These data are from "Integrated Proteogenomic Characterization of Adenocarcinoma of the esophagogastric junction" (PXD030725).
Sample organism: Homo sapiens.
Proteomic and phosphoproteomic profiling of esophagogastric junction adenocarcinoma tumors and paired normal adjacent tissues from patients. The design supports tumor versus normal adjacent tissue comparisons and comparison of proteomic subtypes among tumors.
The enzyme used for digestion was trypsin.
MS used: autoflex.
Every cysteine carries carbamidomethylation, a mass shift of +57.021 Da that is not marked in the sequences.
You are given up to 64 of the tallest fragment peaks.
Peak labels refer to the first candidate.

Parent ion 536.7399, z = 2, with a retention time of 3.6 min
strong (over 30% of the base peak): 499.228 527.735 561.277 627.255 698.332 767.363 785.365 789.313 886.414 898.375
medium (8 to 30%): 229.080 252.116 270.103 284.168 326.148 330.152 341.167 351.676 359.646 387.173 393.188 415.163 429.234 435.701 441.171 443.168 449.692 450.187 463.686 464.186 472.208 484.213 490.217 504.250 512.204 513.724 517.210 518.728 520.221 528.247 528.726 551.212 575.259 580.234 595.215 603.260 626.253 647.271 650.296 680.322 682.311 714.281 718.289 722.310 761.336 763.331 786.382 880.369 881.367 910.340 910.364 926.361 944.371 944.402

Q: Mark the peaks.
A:
284.168: y2
561.277: y4
698.332: y5
785.365: y6
393.188: y6²⁺
886.414: y7
512.204: b5
626.253: b6
789.313: b7
926.361: b8
463.686: b8²⁺
767.363: y6-H2O
499.228: y8-H2O²⁺
270.103: b3-H2O
484.213: a5
898.375: a8
527.735: p-H2O²⁺
464.186: b8²⁺ 13C

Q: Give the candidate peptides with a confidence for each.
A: GETSHNYHK - almost certain

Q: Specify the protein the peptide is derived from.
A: Matrin-3 (MATR3, P43243), residues 237 to 245.

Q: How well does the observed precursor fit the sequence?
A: That is an error of -7.6 ppm, since the calculated m/z is 536.7440.